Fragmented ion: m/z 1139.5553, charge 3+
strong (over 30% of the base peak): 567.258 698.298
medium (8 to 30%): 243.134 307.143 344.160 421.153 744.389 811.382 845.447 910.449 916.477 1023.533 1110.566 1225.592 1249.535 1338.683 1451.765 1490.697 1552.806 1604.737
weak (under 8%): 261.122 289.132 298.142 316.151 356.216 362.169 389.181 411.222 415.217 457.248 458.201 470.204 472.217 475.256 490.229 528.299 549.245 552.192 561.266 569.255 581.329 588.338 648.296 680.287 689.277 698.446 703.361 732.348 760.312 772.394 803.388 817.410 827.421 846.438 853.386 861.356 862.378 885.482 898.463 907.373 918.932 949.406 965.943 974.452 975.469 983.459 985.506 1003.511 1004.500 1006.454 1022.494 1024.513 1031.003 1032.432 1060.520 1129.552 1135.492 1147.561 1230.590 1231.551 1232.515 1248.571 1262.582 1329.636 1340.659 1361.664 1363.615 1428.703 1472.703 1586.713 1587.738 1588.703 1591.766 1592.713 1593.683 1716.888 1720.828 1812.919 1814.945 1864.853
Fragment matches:
y2	307.143
y3	470.204
y4	567.258
y5	698.298
y6	811.382
y7	910.449
y8	1023.533
y9	1110.566
y10	1225.592
y11	1338.683
y12	1451.765
y13	1552.806
y15	1812.919
b2	243.134
b3	356.216
b5	581.329
b6	744.389
b7	845.447
b8	916.477
b9	1003.511
b10	1060.520
b11	1147.561
b12	1262.582
b13	1361.664
b14	1490.697
b15	1604.737
b17	1864.853
y2-H2O	289.132
y4-H2O	549.245
b7-H2O	827.421
b8-H2O	898.463
b9-H2O	985.506
b11-H2O	1129.552
b14-H2O	1472.703
b15-H2O	1586.713
int. PY	261.122
int. IDS-H2O	298.142
int. IDS	316.151
int. PYT-H2O	344.160
int. PYT	362.169
int. PQY	389.181
int. DSLV	415.217
int. PYC[+57.0215]	421.153
int. PYTL	475.256
int. PQYT	490.229
int. MPYC[+57.0215]	552.192
int. PQYTA	561.266
int. PYTLI	588.338
int. PQYTAS	648.296
int. PYTLID	703.361
Hits:
1. LELPQYTASGSDVENPYTLIDSLVLMPYC[+57.0215]K - 99%
Elemental formula: C153H238N34O50S2; Calculated monoisotopic mass: 3415.6567 Da; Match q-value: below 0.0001; Order not fixed by the main ion series: L1-E2, P4-Q5, P16-Y17, C29-K30

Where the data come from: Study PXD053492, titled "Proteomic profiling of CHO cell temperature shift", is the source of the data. Sample organism: Cricetulus griseus. Peptides were produced with trypsin as the protease. MS instrument: Orbitrap Eclipse | fragmentation: HCD.